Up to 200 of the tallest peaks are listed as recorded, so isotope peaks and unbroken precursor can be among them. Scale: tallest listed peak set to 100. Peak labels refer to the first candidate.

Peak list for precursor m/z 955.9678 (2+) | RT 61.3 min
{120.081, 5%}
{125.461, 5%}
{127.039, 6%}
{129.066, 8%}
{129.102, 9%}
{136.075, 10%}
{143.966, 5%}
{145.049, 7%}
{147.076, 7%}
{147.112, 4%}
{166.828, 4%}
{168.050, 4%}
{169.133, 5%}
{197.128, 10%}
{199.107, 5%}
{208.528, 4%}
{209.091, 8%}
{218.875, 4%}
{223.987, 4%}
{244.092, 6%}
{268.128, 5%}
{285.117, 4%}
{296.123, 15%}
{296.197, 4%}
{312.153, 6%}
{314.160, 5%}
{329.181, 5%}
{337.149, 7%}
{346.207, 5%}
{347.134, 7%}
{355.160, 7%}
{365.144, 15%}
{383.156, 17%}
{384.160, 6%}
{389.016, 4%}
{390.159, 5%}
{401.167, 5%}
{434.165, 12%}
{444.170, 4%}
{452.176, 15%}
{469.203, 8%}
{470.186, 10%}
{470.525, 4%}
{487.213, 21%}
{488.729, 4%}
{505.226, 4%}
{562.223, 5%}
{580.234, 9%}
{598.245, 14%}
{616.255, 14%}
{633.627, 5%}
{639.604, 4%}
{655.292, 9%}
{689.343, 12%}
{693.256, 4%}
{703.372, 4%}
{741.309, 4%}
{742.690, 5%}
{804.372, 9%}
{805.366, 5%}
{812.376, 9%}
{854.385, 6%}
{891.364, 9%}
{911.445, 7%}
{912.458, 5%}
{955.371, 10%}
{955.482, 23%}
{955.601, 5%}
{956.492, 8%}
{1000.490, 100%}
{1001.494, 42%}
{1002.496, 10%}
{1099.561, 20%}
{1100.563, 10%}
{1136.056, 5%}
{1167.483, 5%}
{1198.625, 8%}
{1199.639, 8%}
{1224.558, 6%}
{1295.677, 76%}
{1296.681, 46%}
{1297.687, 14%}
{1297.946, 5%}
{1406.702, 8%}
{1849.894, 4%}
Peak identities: y1 +K 147.112 | y3 +QA 346.207 | y6 +VED 689.343 | y7 +D 804.372 | y9 +PV 1000.490 | y10 +V 1099.561 | y11 +V 1198.625 | y12 +P 1295.677 | b4 401.167 | b6 +SQ 616.255 | b8 +PV 812.376 | b9 +V 911.445 | y1-H2O 129.102 | y3-NH3 329.181 | y13-NH3 1406.702 | y13-H2O++ 703.372 | b2-H2O 209.091 | b3-H2O 296.123 | b4-H2O 383.156 | b5-H2O 470.186 | b6-H2O 598.245 | a2 199.107 | int. PV-CO 169.133 | int. PV 197.128 | int. DQ 244.092 | int. PVV 296.197 | int. PVD 312.153 | int. SSSQ 390.159 | int. EDQA 444.170 | int. PSSSQ 487.213 | int. PVDVED 655.292 | b4-H2O M+1 384.160 | y9 M+1 1001.494 | y9 M+2 1002.496 | y10 M+1 1100.563 | y12 M+1 1296.681 | y12 M+2 1297.687
Candidate: EPSSSQPVVPVDVEDQAK
ID confidence: 0.99
Molecular formula: C81H131N21O32; Calculated monoisotopic mass: 1909.9269 Da; Protein match: Pre-B-cell leukemia transcription factor-interacting protein 1 (Pbxip1, Q3TVI8); Position in protein: 162-179; Precursor neutral mass: 1909.921 Da; Order taken from the database: E1-S4, S5-Q6, P10-V11, V13-D15, Q16-A17

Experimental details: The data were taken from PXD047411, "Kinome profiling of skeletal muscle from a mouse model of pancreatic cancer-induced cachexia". Source species: Mus musculus. Recorded for this sample: strain: C57BL/6J; material: quadriceps muscle; extract: multiplexed kinase inhibitor bead enrichment. Enzyme: trypsin. Fragmentation was carried out by HCD, with Q Exactive HF as the instrument.